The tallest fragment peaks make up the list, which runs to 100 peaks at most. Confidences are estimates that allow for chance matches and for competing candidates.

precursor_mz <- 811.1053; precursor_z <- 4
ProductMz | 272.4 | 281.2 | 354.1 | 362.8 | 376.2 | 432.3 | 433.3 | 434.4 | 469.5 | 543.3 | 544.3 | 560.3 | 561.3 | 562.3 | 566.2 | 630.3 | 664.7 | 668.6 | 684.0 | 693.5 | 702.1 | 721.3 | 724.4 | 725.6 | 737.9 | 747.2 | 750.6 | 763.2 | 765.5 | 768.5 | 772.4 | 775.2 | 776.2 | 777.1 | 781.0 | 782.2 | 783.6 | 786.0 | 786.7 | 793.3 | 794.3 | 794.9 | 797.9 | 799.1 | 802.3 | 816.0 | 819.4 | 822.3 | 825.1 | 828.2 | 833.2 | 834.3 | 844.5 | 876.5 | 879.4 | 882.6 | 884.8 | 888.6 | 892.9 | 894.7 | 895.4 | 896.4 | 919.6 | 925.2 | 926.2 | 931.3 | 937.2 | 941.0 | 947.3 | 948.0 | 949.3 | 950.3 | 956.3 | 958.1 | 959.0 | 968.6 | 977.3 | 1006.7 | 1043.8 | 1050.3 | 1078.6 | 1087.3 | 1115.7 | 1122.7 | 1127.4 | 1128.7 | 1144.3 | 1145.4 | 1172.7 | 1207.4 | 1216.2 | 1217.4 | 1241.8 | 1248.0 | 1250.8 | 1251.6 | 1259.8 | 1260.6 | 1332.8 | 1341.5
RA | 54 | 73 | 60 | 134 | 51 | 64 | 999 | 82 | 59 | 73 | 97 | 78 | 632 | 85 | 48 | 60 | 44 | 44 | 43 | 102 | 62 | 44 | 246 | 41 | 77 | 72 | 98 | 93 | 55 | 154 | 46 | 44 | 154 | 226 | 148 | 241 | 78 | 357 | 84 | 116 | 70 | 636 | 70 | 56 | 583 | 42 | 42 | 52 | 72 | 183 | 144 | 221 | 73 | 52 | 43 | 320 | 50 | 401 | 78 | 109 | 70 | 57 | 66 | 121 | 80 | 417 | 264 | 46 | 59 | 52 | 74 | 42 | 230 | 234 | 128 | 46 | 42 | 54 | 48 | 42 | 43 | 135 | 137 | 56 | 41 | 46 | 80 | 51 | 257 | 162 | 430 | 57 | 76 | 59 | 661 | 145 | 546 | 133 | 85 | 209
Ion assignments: y1 +K(+229.16) 376.2; y2 +G 433.3; y3 +Q 561.3; y4 +Y 724.4; y4++ 362.8; b6 566.2; b11 895.4; b18++ 819.4; b20++ +GG 876.5; b21++ +Y 958.1; b25++ 1087.3; b26++ +G 1115.7; b27++ +G 1144.3; b28++ +G 1172.7; b29++ +S 1216.2; b30++ +S 1259.8; b31++ +Y 1341.5; y3-H2O 543.3; y3-NH3 544.3; b13-H2O 1127.4; b30-H2O++ 1250.8; y2 iso1 434.4; y3 iso1 562.3; y4 iso1 725.6
Best hit: SGGNSYGSGGASYNPGSHGGYGGGSGGGSSYQGK(+229.16)
How sure: very strong
Mods: a TMT 6/10/11-plex tag on K34
Molecular formula: C131[13C]4H194N41[15N]O52
Matched intensity: 38%
Bond coverage: 14 of 33
Protein: Interleukin enhancer-binding factor 3 (ILF3, Q12906)
Location: 816-849
Organism: Homo sapiens
Order taken from the database: S1-Y6, G7-A11, S12-H18, G22-S25

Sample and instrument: Sample from Homo sapiens. The sample: strain: SH-SY5Y; material: cell lysate; extract: streptavidin enrichment of probe-labelled proteins. Digestion was done with trypsin. Precursors were fragmented using CID; instrument: Orbitrap Fusion Lumos. Low-resolution MS/MS; allow 0.5 m/z on fragment masses.